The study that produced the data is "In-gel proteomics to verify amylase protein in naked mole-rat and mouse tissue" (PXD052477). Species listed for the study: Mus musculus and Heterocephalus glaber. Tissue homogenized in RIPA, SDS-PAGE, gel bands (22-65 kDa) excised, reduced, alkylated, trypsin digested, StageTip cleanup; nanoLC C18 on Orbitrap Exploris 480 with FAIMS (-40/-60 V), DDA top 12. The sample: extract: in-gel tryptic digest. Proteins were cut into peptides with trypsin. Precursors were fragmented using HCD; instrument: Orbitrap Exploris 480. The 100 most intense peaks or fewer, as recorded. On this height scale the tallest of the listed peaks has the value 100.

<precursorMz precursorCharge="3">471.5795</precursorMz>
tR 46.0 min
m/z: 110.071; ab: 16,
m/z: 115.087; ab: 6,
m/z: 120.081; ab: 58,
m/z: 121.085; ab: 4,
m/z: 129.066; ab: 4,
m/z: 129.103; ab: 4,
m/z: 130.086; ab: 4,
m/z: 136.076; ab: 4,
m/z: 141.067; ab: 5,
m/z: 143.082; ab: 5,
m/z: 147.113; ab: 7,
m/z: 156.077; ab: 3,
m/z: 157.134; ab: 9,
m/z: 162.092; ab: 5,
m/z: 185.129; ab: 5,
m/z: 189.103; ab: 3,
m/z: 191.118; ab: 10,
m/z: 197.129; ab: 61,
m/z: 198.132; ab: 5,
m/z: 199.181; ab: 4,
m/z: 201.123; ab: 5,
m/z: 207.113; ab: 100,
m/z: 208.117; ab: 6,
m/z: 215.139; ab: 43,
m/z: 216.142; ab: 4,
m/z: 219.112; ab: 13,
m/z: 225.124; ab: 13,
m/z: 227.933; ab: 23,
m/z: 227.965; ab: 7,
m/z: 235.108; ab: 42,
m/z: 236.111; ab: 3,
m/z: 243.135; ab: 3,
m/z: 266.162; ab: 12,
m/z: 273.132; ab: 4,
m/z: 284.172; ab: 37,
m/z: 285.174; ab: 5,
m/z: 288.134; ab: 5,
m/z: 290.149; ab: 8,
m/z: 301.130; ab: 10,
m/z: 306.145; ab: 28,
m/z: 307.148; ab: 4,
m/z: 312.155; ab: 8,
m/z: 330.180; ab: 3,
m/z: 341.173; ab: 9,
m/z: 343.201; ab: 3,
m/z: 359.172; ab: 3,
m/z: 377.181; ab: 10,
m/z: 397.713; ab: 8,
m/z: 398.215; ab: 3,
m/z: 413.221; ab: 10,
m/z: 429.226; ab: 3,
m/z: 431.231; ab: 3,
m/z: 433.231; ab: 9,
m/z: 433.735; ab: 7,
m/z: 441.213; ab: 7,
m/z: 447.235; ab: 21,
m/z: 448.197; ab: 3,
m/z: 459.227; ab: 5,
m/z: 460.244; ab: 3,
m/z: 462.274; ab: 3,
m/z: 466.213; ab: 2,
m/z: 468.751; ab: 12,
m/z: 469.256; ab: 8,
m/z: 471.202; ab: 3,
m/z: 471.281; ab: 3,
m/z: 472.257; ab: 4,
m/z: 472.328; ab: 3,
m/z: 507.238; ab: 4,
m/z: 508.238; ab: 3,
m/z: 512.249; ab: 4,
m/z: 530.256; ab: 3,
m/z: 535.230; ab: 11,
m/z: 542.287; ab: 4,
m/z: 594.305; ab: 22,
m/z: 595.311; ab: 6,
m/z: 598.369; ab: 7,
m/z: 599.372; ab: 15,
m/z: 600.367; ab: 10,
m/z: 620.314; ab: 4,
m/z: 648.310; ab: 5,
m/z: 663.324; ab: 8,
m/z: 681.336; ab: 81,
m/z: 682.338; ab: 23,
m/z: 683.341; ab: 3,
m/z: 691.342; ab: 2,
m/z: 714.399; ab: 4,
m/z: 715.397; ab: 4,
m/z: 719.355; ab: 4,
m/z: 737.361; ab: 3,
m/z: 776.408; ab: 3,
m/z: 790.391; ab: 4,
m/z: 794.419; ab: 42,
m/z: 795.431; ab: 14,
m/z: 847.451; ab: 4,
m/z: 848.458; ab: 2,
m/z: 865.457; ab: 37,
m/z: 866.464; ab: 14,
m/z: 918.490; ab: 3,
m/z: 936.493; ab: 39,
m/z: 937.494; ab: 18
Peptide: ELSFAALSFYHK
Conf.: 0.99
Molecular formula: C68H97N15O18; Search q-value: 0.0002; Observed mass: 1411.717 Da
Explained peaks: {"147.113": "y1", "284.172": "y2", "447.235": "y3", "594.305": "y4", "681.336": "y5", "341.173": "y5++", "794.419": "y6", "397.713": "y6++", "865.457": "y7", "433.231": "y7++", "936.493": "y8", "468.751": "y8++", "542.287": "y9++", "243.135": "b2", "129.103": "y1-H2O", "130.086": "y1-NH3", "266.162": "y2-H2O", "429.226": "y3-H2O", "663.324": "y5-H2O", "776.408": "y6-H2O", "847.451": "y7-H2O", "918.490": "y8-H2O", "460.244": "y8-NH3++", "225.124": "b2-H2O", "312.155": "b3-H2O", "459.227": "b4-H2O", "530.256": "b5-H2O", "215.139": "a2", "115.087": "int(AA-CO)", "143.082": "int(AA)", "157.134": "int(AL-CO)", "185.129": "int(AL)", "191.118": "int(FA-CO)", "201.123": "int(LS)", "207.113": "int(SF-CO)", "219.112": "int(FA)", "235.108": "int(SF)", "288.134": "int(SFA-H2O)", "290.149": "int(FAA)", "301.130": "int(YH)", "306.145": "int(SFA)", "343.201": "int(AALS)", "377.181": "int(SFAA)", "448.197": "int(FYH)", "535.230": "int(SFYH)", "110.071": "H immonium", "120.081": "F immonium", "136.076": "Y immonium", "121.085": "F immonium isotope", "208.117": "int(SF-CO) isotope", "216.142": "a2 isotope", "236.111": "int(SF) isotope", "285.174": "y2 isotope", "307.148": "int(SFA) isotope", "398.215": "y6++ isotope", "433.735": "y7++ isotope", "469.256": "y8++ isotope", "595.311": "y4 isotope", "682.338": "y5 isotope", "683.341": "y5 2nd isotope", "848.458": "y7-H2O isotope", "866.464": "y7 isotope", "937.494": "y8 isotope"}